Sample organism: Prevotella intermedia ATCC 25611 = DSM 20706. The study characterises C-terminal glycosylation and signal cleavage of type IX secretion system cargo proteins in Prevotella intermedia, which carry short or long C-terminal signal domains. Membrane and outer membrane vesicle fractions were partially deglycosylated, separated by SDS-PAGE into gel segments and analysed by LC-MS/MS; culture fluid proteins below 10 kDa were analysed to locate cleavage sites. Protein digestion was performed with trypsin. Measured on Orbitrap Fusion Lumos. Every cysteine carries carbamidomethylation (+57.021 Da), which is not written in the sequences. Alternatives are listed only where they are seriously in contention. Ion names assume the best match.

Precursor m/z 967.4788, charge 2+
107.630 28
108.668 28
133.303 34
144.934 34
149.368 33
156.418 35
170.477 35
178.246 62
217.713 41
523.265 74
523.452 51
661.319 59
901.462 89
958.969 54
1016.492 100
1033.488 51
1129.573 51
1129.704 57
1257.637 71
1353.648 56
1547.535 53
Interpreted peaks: 523.265 = y4 | 901.462 = y7 | 1016.492 = y8 | 1129.573 = y9 | 1257.637 = y10 | 1033.488 = b9 | 958.969 = p-17^2+
Best candidate: KGFTNEQIDQIHNAYR
Confidence: strong
PTMs: none
Molecular formula: C84H128N26O27
Intensity explained: 45%
Cleavages seen: 5 of 15